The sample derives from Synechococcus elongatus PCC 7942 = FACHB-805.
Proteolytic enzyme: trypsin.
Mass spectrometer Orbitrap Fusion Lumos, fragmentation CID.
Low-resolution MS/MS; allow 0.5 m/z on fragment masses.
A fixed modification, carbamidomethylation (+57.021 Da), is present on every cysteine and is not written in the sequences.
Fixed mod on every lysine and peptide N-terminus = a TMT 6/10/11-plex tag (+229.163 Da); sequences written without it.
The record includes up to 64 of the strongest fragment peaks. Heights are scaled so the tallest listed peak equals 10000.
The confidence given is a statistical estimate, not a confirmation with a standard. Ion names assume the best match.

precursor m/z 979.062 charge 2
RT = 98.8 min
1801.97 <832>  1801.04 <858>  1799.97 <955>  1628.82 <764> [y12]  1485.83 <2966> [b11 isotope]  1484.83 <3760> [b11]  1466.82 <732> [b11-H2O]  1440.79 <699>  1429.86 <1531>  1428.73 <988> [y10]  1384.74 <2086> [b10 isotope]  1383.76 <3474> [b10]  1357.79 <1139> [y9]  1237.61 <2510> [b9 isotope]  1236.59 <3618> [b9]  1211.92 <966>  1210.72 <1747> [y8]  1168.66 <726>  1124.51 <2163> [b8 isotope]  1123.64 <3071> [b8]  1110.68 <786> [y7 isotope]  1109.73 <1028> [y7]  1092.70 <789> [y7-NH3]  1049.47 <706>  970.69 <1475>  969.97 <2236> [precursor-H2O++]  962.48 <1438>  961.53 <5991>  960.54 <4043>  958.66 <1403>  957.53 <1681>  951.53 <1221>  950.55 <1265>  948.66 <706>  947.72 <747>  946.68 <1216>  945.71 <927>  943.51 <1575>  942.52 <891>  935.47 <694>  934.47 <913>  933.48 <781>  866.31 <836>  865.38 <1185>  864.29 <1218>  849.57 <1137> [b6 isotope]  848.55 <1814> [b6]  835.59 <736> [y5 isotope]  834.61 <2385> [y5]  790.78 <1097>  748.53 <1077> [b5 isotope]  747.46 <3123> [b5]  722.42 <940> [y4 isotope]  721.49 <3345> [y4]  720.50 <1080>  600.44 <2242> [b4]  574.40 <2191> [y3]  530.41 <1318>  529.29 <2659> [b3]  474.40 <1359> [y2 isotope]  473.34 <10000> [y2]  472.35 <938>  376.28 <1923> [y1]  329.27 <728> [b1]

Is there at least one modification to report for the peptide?
No, nothing to report.

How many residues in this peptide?
It contains 13 residues.

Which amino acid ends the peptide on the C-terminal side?
K, lysine.

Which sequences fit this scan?
VAEAFTQFLFTPK
Certainty: 0.99

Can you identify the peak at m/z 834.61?
The signal at m/z 834.61 corresponds to y5, namely the last 5 residues (LFTPK), charge 1+.

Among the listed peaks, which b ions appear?
b1, b3, b4, b5, b6, b8, b9, b10 and b11.